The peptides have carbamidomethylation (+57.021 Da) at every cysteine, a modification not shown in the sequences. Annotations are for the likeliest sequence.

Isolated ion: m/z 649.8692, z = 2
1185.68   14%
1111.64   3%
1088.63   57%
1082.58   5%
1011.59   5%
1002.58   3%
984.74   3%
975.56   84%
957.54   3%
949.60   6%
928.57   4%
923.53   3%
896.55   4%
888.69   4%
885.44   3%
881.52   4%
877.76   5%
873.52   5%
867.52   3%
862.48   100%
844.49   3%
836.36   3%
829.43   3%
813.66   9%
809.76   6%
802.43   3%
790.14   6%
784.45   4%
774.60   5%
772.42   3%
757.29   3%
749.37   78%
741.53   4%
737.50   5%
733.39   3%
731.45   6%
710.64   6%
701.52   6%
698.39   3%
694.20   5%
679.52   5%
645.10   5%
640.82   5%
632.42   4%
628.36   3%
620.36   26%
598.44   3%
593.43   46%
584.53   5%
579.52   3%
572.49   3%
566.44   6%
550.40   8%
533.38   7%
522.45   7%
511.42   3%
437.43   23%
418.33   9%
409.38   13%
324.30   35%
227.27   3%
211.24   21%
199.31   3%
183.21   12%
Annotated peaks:
m/z 862.48: y8
m/z 975.56: y9
m/z 749.37: y7
m/z 1088.63: y10
m/z 593.43: y11 2+
m/z 324.30: b3
m/z 620.36: y6
m/z 437.43: b4
m/z 211.24: b2
m/z 1185.68: y11
m/z 409.38: a4
m/z 183.21: a2
m/z 418.33: y4
m/z 550.40: b5
m/z 522.45: a5
m/z 533.38: y5
m/z 731.45: y7-H2O
m/z 679.52: b6
m/z 881.52: b8
m/z 844.49: y8-H2O
m/z 957.54: y9-H2O
Ranked matches: {"LPLLIESDATAR": "99%"}
Modified residues: none | Error: -0.2 ppm | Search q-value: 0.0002 | Precursor neutral mass: 1297.724 Da

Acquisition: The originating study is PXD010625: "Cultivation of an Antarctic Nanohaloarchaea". Protease used: trypsin. What were the spectra measured on? Orbitrap Fusion Lumos. Fragments were measured at unit resolution, so match them within 0.5 m/z.